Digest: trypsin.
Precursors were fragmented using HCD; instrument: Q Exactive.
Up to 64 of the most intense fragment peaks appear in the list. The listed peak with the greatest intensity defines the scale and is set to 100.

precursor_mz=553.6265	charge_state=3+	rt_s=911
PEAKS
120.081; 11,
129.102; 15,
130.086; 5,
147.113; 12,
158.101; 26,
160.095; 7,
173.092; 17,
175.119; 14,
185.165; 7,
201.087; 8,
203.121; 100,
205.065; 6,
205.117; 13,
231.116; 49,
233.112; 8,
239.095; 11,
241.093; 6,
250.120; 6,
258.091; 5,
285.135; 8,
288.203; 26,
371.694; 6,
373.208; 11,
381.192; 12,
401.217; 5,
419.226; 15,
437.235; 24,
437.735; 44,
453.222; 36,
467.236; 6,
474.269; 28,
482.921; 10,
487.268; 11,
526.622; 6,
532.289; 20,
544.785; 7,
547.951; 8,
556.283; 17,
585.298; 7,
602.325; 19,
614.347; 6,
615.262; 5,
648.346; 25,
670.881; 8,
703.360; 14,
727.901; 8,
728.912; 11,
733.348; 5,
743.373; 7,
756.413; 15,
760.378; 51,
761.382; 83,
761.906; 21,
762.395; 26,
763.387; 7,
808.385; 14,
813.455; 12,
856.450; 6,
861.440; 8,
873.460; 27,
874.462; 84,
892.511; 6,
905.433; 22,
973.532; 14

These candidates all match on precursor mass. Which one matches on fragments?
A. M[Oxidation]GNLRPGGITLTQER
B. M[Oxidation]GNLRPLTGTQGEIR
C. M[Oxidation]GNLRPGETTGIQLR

Final answer: B, M[Oxidation]GNLRPLTGTQGEIR. The b and y ions that match come to 6 for A, 11 for B and 7 for C.

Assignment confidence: 0.99
Peak assignments: 474.27 is y4+ | 288.20 is y2+ | 532.29 is parent-CH4SO+++ | 602.33 is y5+ | 756.41 is y14++ | 703.36 is y6+ | 175.12 is y1+ | 861.44 is y8+ | 547.95 is parent-NH3+++ | 670.88 is y12++ | 727.90 is y13++ | 585.30 is y5-NH3+ | 743.37 is y7-NH3+ | 614.35 is y11++ | 205.07 is b2+ | 371.69 is y7-H2O++
Likely also present: MVIGFHGSAGK [z=2] - 147.11 is y1+ | 231.12 is b2+ | 419.23 is y5+ | 556.28 is y6+ | 760.38 is y8+ | 873.46 is y9+